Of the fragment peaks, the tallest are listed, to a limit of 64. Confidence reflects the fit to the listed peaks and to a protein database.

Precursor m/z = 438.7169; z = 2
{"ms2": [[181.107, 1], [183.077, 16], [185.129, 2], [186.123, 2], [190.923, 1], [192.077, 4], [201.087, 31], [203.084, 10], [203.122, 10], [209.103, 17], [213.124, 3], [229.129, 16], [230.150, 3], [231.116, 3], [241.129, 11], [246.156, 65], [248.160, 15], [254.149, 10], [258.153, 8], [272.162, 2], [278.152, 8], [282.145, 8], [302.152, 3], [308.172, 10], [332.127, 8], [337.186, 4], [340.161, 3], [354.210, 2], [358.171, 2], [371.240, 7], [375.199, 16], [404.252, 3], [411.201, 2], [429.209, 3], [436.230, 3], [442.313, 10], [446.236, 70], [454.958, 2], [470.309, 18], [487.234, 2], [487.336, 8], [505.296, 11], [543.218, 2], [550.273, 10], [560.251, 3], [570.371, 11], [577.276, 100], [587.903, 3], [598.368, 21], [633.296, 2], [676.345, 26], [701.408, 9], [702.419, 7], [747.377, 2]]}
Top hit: EAVMAEAR (confidence 99%)
Molecular formula: C35H61N11O13S; Theoretical neutral mass: 875.4171 Da; Error: +2.4 ppm; Intensity explained: 63%; Bonds covered: 6 of 7; From protein: Uncharacterized protein (LMXM_08_0960, E9AMH0); Residues: 154-161; Species: Leishmania mexicana; Measured neutral mass: 875.419 Da
Peak annotations: 183.08 [b2-H2O] | 201.09 [b2] | 203.08 [internal MA] | 203.12 [internal VM-CO] | 229.13 [y2-NH3] | 231.12 [internal VM] | 246.16 [y2] | 272.16 [a3] | 282.15 [b3-H2O] | 302.15 [internal AVM] | 332.13 [internal MAE] | 358.17 [y3-NH3] | 375.20 [y3] | 429.21 [y4-NH3] | 446.24 [y4] | 560.25 [y5-NH3] | 577.28 [y5] | 676.35 [y6] | 747.38 [y7]

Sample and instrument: The origin of the sample is Leishmania mexicana MHOM/GT/2001/U1103. Sample details: strain: MHOM/GT/2001/U1103 Cas9 T7; material: flagellar skeletons (axonemes) of promastigotes; genotype: parental (Cas9 T7); extract: detergent- and salt-insoluble flagellar skeleton fraction. For digestion, trypsin was used. Spectra from Q Exactive, fragmentation method HCD.